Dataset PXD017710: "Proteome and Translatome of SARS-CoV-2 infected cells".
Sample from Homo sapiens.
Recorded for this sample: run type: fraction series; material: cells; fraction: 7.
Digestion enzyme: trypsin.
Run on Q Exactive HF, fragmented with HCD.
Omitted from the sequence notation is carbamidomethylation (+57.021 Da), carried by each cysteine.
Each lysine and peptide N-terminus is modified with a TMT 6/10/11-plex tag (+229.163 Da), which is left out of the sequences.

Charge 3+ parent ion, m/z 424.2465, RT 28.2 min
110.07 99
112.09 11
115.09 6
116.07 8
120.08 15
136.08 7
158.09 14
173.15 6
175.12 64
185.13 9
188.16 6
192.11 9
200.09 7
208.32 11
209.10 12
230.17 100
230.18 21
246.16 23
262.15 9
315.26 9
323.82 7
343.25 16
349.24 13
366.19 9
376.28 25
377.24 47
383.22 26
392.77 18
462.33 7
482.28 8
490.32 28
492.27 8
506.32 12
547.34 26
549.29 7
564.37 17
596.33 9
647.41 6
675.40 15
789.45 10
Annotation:
| m/z | ion |
|---|---|
| 110.07 | imm. H |
| 112.09 | imm. R-NH3 |
| 120.08 | imm. F |
| 158.09 | y1-NH3 |
| 175.12 | y1 |
| 192.11 | y3^2 |
| 209.10 | internal-HA |
| 230.17 | intact tag |
| 246.16 | y2 |
| 349.24 | a1 |
| 366.19 | y3-NH3 |
| 377.24 | b1 |
| 383.22 | y3 |
| 462.33 | a2 |
| 482.28 | y4 |
| 490.32 | b2 |
| 547.34 | b3 |
| 596.33 | y5 |
| 647.41 | a4 |
| 675.40 | b4 |
| 789.45 | b5 |
Best hit: FLGQNVHAR - high, 99%
Theoretical neutral mass: 1269.7145 Da; Precursor error: +2.5 ppm; Share of listed intensity explained: 72%; Cleavages seen: 8 of 8; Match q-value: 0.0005; Protein: Inositol polyphosphate-4-phosphatase type I A (INPP4A, Q96PE3); Position in protein: 861-869; Species: Homo sapiens; Neutral mass: 1269.718 Da; Order taken from the database: none